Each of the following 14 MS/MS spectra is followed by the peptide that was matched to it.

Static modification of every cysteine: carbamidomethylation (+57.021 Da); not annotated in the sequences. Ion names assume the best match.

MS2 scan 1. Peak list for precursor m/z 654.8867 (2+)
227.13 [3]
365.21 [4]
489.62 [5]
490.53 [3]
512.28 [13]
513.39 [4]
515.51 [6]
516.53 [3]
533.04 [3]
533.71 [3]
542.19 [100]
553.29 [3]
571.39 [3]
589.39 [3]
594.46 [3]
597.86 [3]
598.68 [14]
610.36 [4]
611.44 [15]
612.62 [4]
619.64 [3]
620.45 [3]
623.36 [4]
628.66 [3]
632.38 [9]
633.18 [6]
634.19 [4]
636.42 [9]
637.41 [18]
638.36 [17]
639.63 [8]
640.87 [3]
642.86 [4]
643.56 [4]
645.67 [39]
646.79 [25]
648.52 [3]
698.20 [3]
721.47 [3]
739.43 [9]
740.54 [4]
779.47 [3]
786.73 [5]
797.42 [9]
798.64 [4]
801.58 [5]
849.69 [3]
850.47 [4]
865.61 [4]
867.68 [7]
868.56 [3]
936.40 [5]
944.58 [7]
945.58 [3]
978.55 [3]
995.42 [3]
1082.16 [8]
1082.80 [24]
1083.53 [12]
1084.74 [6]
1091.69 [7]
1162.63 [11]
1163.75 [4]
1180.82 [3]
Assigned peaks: 365.21 (y3 +FAK), 512.28 (y4 +F), 611.44 (y5 +V), 739.43 (y6 +K), 1082.80 (y9 +SQQ), 542.19 (y9(2+)), 598.68 (y10(2+) +I), 227.13 (b2 +LI), 797.42 (b7), 944.58 (b8 +F), 1091.69 (b9 +F), 1162.63 (b10 +A), 721.47 (y6-H2O), 850.47 (y7-NH3), 978.55 (y8-NH3), 553.29 (b5-NH3), 779.47 (b7-H2O), 645.67 (precursor-H2O(2+)), 513.39 (y4 M+1), 612.62 (y5 M+1), 740.54 (y6 M+1), 945.58 (b8 M+1), 1163.75 (b10 M+1)
First choice: LISQQKVFFAK - 0.99
Formula: C63H101N15O15; Protein: T-complex protein 1 subunit eta (Cct7, P80313); Residues: 167-177; Species: Mus musculus

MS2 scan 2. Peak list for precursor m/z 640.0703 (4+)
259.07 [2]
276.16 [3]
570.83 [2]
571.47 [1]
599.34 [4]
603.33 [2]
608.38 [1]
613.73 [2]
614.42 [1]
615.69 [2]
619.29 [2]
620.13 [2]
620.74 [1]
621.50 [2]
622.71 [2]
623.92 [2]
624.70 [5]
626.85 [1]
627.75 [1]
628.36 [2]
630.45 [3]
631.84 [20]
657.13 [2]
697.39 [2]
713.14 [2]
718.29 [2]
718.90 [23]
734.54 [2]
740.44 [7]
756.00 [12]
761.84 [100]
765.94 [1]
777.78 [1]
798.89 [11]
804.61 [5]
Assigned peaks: 570.83 (y15(3+)), 613.73 (y16(3+) +E), 761.84 (y20(3+)), 276.16 (b2 +FQ), 259.07 (b2-NH3)
First choice: FQEGQEEERLALETALM[+15.9949]YGAKK - 0.90
Formula: C111H177N29O38S; Protein: Coagulation factor XIII A chain (F13a1, Q8BH61); Residues: 484-505; Species: Mus musculus

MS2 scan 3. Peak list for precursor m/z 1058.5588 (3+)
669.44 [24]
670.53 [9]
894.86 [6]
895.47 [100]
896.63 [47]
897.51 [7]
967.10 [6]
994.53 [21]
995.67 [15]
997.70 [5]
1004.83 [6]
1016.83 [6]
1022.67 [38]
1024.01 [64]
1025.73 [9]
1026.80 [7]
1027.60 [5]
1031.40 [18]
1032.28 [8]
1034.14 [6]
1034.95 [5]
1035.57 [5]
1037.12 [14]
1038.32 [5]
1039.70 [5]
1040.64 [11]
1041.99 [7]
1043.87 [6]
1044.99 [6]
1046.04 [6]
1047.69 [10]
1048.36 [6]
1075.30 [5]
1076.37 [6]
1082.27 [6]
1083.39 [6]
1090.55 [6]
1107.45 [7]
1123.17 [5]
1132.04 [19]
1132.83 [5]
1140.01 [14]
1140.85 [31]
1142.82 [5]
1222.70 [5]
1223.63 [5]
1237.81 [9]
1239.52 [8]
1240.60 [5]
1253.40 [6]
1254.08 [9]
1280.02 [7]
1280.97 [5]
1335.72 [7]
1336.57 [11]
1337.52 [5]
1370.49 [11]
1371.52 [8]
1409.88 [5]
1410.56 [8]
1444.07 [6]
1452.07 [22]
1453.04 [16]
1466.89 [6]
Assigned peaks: 669.44 (y5), 895.47 (y7 +PE), 994.53 (y8 +V), 1335.72 (y11 +NNL), 1336.57 (y21(2+)), 1034.14 (b16(2+)), 1140.01 (b18(2+) +LV), 1253.40 (b20(2+) +PE), 1370.49 (b22(2+) +PH), 1452.07 (b23(2+) +Y), 670.53 (y5 M+1), 896.63 (y7 M+1), 995.67 (y8 M+1)
First choice: NQLFLFKDEKYWLINNLVPEPHYPR - 0.90
Formula: C152H221N37O38; Protein: Macrophage metalloelastase (Mmp12, P34960); Residues: 346-370; Species: Mus musculus

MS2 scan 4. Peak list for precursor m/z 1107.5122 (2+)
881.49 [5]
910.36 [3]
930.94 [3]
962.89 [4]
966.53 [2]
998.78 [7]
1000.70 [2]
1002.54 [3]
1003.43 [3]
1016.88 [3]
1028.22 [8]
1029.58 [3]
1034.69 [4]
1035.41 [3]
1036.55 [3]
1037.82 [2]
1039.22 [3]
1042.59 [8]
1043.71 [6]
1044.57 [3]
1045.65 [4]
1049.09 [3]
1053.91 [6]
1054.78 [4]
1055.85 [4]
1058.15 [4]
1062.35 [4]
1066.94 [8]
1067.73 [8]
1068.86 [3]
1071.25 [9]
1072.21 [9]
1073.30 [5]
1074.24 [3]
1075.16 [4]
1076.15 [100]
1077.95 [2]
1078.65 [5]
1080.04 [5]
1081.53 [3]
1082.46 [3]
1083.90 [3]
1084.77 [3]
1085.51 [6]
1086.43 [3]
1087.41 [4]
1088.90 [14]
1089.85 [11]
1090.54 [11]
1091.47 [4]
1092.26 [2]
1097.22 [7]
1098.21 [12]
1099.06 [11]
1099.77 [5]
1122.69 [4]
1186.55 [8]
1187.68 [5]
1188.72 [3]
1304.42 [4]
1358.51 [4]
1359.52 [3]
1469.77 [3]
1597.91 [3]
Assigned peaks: 910.36 (y8), 1186.55 (y10 +M[+15.9949]E), 1304.42 (b11), 1098.21 (precursor-H2O(2+)), 1187.68 (y10 M+1)
First choice: FAAYFQQGDM[+15.9949]ESNGKYITK - 0.90
Formula: C99H144N24O32S; Protein: Glucose-6-phosphate isomerase (Gpi, P06745); Residues: 348-366; Species: Mus musculus

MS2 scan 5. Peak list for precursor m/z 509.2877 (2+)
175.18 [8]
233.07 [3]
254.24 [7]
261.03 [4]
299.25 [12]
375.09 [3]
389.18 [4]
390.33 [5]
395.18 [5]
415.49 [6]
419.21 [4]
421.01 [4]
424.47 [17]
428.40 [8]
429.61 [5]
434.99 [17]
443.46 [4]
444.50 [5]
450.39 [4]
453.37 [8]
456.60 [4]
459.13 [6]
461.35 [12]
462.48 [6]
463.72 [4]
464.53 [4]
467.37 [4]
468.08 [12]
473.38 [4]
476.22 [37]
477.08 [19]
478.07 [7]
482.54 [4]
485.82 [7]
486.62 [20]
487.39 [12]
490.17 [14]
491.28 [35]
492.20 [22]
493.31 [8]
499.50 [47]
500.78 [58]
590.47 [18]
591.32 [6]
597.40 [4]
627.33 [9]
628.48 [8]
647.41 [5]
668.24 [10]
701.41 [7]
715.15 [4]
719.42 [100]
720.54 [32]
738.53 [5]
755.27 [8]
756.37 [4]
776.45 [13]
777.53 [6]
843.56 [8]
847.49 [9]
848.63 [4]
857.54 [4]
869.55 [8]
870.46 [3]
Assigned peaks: 175.18 (y1 +R), 390.33 (y3 +SQ), 590.47 (y5 +LS), 719.42 (y6 +E), 776.45 (y7 +G), 299.25 (b3 +KLG), 428.40 (b4 +E), 843.56 (b8), 701.41 (y6-H2O), 591.32 (y5 M+1), 720.54 (y6 M+1), 777.53 (y7 M+1)
First choice: KLGELSSQR - 0.99
Formula: C42H76N14O15; Protein: DNA-binding protein SMUBP-2 (Ighmbp2, P40694); Residues: 974-982; Species: Mus musculus

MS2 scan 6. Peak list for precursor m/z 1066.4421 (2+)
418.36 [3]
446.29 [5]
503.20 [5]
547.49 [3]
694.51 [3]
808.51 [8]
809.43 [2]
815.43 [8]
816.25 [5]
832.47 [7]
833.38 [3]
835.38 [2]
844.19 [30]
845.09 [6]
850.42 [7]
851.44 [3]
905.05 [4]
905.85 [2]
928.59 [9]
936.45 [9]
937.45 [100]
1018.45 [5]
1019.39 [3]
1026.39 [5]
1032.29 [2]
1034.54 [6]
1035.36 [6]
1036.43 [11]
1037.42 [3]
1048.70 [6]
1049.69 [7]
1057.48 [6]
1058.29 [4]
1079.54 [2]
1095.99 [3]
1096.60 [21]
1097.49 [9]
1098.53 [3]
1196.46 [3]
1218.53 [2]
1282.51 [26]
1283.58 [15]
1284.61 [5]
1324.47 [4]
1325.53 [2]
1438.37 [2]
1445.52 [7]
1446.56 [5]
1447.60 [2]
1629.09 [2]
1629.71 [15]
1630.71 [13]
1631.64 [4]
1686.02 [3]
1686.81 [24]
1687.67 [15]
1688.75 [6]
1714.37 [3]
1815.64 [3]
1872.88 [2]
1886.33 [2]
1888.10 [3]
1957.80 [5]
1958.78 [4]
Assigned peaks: 547.49 (y5), 694.51 (y6 +M[+15.9949]), 808.51 (y7 +N), 936.45 (y8 +Q), 1096.60 (y9 +C), 1282.51 (y10 +W), 1445.52 (y11 +Y), 1629.71 (y13 +PS), 815.43 (y13(2+)), 1686.81 (y14 +G), 844.19 (y14(2+)), 1872.88 (y15 +W), 446.29 (b3 +CVW), 503.20 (b4 +G), 850.42 (b7 +PSY), 1036.43 (b8 +W), 1196.46 (b9 +C), 1324.47 (b10 +Q), 1815.64 (b14), 1957.80 (b16 +AA), 1079.54 (y9-NH3), 832.47 (b7-H2O), 1018.45 (b8-H2O), 1057.48 (precursor-H2O(2+)), 809.43 (y7 M+1), 833.38 (b7-H2O M+1), 851.44 (b7 M+1), 1019.39 (b8-H2O M+1), 1037.42 (b8 M+1), 1097.49 (y9 M+1), 1283.58 (y10 M+1), 1325.53 (b10 M+1), 1446.56 (y11 M+1), 1630.71 (y13 M+1), 1687.67 (y14 M+1), 1958.78 (b16 M+1)
First choice: CVWGPSYWCQNM[+15.9949]ETAAR - 0.99
Formula: C91H130N26O28S3; Protein: Prosaposin (Psap, Q61207); Residues: 528-544; Species: Mus musculus

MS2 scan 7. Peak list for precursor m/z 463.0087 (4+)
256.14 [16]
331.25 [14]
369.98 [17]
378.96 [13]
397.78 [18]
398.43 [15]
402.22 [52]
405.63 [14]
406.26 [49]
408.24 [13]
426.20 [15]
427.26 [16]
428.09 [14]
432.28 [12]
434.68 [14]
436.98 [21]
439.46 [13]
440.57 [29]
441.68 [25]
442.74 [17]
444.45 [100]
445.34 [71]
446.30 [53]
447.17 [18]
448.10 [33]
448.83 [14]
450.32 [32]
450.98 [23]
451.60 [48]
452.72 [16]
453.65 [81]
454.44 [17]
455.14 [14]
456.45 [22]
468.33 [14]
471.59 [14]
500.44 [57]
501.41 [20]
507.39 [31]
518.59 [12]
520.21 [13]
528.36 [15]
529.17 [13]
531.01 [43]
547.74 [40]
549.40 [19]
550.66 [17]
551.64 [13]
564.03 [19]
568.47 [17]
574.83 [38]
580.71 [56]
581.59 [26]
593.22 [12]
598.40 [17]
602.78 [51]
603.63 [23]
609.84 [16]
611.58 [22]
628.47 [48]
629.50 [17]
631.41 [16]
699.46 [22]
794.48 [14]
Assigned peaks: 331.25 (y3 +ALK), 468.33 (y4 +H), 631.41 (y5 +Y), 794.48 (y6 +Y), 547.74 (y9(2+) +GLE), 611.58 (y10(2+) +Q), 256.14 (b2 +RV), 500.44 (b4 +PF), 628.47 (b5 +K), 378.96 (b6(2+) +Q), 528.36 (b9(2+) +GLE), 609.84 (b10(2+) +Y), 531.01 (b13(3+) +YHA), 450.32 (y4-H2O), 501.41 (b4 M+1), 629.50 (b5 M+1)
First choice: RVPFKQGLEYYHALK - 0.99
Formula: C88H133N23O21; Protein: Acylamino-acid-releasing enzyme (Apeh, Q8R146); Residues: 677-691; Species: Mus musculus

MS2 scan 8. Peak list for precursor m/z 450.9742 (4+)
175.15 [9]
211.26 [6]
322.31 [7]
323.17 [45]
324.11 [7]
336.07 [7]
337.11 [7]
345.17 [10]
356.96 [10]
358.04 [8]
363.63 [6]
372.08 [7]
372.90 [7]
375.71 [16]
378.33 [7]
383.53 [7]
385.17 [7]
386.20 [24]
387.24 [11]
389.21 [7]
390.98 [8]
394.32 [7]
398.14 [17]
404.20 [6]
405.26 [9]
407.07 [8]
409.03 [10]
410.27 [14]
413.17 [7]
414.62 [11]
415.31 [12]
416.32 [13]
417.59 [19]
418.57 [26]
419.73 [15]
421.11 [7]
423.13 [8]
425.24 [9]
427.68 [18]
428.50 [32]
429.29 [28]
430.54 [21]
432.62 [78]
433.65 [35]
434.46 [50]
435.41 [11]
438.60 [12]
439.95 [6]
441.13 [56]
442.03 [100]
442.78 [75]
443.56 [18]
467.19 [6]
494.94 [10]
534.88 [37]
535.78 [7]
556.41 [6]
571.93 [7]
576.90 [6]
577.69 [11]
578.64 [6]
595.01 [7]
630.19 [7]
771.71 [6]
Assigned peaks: 175.15 (y1 +R), 372.08 (b5), 386.20 (b10(2+)), 577.69 (b14(2+)), 630.19 (y6-H2O), 425.24 (b6-H2O)
First choice: AAAASAAEAGIATPGTEGER - 0.90
Formula: C73H121N23O30

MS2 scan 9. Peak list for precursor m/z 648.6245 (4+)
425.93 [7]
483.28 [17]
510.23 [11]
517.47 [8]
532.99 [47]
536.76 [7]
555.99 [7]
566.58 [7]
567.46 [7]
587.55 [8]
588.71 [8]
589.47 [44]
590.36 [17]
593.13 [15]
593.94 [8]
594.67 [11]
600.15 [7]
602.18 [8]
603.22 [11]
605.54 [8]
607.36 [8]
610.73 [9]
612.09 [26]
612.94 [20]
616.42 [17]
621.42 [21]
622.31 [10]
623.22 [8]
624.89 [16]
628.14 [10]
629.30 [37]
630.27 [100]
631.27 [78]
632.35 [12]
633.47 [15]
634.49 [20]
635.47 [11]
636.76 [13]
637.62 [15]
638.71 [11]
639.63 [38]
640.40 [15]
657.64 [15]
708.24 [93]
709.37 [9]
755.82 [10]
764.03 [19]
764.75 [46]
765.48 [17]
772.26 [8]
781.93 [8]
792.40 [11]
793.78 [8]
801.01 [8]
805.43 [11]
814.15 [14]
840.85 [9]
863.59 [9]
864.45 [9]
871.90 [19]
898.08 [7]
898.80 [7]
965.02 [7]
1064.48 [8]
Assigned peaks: 657.64 (y12(2+)), 708.24 (y13(2+) +T), 764.75 (y14(2+) +L), 510.23 (y14(3+)), 814.15 (y15(2+) +V), 871.90 (y16(2+) +D), 425.93 (b8(2+)), 483.28 (b9(2+) +D), 1064.48 (b10 +V), 532.99 (b10(2+)), 589.47 (b11(2+) +L), 639.63 (b12(2+) +T), 898.08 (y17-H2O(2+))
First choice: TKVHAELADVLTEAVVDSILAIRK - 0.90
Formula: C115H199N31O36; Protein: T-complex protein 1 subunit zeta (Cct6a, P80317); Residues: 158-181; Species: Mus musculus

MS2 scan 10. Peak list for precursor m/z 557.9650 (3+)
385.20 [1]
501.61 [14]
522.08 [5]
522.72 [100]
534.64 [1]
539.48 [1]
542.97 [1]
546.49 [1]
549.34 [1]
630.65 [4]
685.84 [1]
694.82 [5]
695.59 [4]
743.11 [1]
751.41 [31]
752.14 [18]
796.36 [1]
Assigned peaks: 630.65 (y10(2+)), 694.82 (y11(2+) +E), 751.41 (y12(2+) +L), 501.61 (y12(3+))
First choice: AVLENYHSVLDQKR - 0.90
Formula: C73H118N22O23; Protein: Beta-glucuronidase (Gusb, P12265); Residues: 560-573; Species: Mus musculus

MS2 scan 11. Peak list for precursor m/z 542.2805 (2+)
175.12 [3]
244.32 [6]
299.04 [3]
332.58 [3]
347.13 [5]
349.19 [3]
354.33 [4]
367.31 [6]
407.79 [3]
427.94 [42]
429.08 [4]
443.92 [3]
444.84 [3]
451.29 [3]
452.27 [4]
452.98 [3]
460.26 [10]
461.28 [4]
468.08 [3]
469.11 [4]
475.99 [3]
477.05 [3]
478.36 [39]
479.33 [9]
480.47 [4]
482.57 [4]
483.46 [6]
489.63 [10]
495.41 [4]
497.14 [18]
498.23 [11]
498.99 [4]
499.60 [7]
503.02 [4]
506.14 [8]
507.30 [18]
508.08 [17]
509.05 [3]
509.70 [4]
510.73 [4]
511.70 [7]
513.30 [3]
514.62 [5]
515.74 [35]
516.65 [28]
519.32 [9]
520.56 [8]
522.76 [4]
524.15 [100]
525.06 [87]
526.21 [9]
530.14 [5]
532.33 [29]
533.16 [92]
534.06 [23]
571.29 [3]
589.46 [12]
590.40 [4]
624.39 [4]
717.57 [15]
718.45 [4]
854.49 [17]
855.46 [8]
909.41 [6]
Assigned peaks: 175.12 (y1 +R), 347.13 (y3 +GD), 460.26 (y4 +L), 589.46 (y5 +E), 717.57 (y6 +K), 854.49 (y7 +H), 427.94 (y7(2+)), 367.31 (b3 +TQH), 495.41 (b4 +K), 624.39 (b5 +E), 909.41 (b8 +LGD), 571.29 (y5-H2O), 349.19 (b3-H2O), 478.36 (b4-NH3), 533.16 (precursor-H2O(2+)), 479.33 (b4-NH3 M+1), 590.40 (y5 M+1), 718.45 (y6 M+1), 855.46 (y7 M+1)
First choice: TQHKELGDR - 0.99
Formula: C44H74N16O16; Protein: Early endosome antigen 1 (Eea1, Q8BL66); Residues: 825-833; Species: Mus musculus

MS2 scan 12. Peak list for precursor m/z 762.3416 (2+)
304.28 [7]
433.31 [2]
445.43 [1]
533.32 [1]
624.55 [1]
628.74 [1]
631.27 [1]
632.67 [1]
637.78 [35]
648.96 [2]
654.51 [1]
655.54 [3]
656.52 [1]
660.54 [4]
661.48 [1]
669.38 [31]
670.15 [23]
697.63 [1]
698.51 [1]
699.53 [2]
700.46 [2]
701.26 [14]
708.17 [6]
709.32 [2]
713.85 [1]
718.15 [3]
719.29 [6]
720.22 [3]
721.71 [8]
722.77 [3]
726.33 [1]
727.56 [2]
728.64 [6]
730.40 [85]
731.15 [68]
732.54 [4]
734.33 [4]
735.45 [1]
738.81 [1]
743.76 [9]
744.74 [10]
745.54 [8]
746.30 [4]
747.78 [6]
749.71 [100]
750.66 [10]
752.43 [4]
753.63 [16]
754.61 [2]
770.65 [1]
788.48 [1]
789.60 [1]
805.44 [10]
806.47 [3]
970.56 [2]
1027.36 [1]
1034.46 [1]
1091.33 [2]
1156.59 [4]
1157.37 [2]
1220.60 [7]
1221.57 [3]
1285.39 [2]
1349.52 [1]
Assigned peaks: 304.28 (y2 +ER), 805.44 (y6), 669.38 (y11(2+)), 719.29 (b7), 1220.60 (b11), 660.54 (y11-H2O(2+)), 701.26 (b7-H2O), 753.63 (precursor-H2O(2+)), 720.22 (b7 M+1), 806.47 (y6 M+1), 1221.57 (b11 M+1)
First choice: ADAM[+15.9949]AKDRSEEER - 0.90
Formula: C58H98N20O26S; Protein: Moesin (Msn, P26041); Residues: 496-508; Species: Mus musculus

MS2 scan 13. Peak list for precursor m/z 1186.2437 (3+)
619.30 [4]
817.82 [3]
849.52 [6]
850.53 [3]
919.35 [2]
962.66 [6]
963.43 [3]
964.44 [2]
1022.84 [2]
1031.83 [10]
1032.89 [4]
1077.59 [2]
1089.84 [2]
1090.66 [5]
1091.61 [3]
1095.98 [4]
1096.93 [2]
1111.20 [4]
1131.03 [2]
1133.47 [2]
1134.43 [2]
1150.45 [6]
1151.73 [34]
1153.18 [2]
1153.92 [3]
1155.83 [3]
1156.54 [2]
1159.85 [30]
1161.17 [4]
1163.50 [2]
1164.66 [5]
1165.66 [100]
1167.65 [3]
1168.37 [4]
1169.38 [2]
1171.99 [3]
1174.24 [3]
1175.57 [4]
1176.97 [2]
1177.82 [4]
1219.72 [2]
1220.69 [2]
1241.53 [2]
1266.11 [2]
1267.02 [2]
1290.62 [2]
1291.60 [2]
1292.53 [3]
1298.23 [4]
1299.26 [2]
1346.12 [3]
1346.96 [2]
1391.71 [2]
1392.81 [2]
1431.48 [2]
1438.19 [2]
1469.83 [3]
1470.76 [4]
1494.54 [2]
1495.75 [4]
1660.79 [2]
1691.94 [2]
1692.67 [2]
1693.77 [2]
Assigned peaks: 619.30 (y4), 849.52 (y6 +TE), 1090.66 (y8 +KI), 1290.62 (y10 +AE), 1031.83 (y17(2+)), 1494.54 (y24(2+)), 1495.75 (b12), 1134.43 (b19(2+)), 1298.23 (b22(2+) +AEK), 1469.83 (b25(2+) +ITE), 1691.94 (b28(2+) +FCH), 850.53 (y6 M+1), 1091.61 (y8 M+1), 1291.60 (y10 M+1)
First choice: LITLEEEM[+15.9949]TKYKPESDELTAEKITEFCHR - 0.99
Formula: C154H246N38O54S2; Protein: Protein disulfide-isomerase (P4hb, P09103); Residues: 319-347; Species: Mus musculus

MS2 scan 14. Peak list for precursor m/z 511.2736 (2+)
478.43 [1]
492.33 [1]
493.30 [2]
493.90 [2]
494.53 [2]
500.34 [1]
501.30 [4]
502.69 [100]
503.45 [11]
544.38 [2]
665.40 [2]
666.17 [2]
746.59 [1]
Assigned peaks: 544.38 (y4), 502.69 (precursor-H2O(2+))
First choice: QFSDLKQR - 0.85
Formula: C44H72N14O14; Protein: Phosphopentomutase (Pgm2, Q7TSV4); Residues: 100-107; Species: Mus musculus

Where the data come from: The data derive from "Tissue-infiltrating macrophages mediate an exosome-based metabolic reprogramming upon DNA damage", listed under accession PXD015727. In terms of species, the sample is from Mus musculus. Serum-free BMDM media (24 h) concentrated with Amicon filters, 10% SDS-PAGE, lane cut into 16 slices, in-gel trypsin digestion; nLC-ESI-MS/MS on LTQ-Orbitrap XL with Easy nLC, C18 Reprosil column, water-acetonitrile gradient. Protease for the digest: trypsin. Fragment m/z values are accurate only to about 0.5.